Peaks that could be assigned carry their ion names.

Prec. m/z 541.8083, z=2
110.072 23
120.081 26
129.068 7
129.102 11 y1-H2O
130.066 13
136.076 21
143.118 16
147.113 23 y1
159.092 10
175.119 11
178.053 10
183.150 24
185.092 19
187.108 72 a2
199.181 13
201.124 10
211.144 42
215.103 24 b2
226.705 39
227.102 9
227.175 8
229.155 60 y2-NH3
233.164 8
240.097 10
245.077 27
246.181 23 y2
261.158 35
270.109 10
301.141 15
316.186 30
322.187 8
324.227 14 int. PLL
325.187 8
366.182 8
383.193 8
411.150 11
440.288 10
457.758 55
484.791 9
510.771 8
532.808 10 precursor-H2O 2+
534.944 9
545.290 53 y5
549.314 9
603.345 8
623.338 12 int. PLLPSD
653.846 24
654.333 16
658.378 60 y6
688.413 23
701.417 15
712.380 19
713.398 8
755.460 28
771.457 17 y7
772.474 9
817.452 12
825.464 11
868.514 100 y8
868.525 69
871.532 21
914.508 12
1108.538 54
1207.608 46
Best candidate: DVPLLPSDVK (0.99)
Precursor error: +0.1 ppm
Intensity explained: 33%
Measured neutral mass: 1081.602 Da
Stretches of unproven order: D1-V2, P6-D8

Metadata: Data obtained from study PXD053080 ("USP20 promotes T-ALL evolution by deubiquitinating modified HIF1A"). The sample was prepared from Homo sapiens. Digestion: trypsin. The experiment used Orbitrap Exploris 480 as its mass spectrometer. Processing: isotope clusters collapsed and converted to charge 1; other peaks left as measured.